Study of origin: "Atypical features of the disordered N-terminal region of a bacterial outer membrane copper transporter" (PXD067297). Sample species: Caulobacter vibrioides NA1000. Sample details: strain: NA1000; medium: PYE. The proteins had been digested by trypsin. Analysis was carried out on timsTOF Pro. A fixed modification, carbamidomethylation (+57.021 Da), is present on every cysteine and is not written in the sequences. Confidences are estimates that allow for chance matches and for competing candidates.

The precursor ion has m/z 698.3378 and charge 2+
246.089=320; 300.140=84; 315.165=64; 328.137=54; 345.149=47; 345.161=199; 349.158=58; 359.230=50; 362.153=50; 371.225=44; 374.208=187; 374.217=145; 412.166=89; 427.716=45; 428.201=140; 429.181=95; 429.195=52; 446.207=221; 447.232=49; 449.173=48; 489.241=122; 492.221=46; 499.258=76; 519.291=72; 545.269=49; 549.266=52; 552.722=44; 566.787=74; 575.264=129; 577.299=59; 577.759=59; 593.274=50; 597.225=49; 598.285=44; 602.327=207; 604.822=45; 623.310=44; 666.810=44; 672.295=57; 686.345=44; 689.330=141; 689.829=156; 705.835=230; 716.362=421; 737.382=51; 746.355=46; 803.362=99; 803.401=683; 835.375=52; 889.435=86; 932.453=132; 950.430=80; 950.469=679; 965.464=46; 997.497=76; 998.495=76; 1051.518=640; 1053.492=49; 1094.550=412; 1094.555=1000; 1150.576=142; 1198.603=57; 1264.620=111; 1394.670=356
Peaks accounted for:
246.089 b2
315.165 internal-NVT
328.137 b3-NH3
345.161 b3
374.217 y3
428.201 b4-H2O
429.181 b4-NH3
446.207 b4
489.241 y4
566.787 y10-H2O++
575.264 b5-H2O
593.274 b5
602.327 y5
689.330 p-H2O++
689.829 p-NH3++
716.362 y6
803.401 y7
889.435 b8-H2O
932.453 y8-H2O
950.469 y8
1051.518 y9
1150.576 y10
1264.620 y11
Possible sequences:
1. MNVTFSNLDAQR [99%]
Modified residues: none | Intensity explained: 54% | Backbone bonds with an ion: 9 of 11 | Protein: Methyl-accepting chemotaxis protein (CCNA_02940, A0A0H3CDH7) | Location: 1-12 | Taxon: Caulobacter vibrioides | Observed mass: 1394.661 Da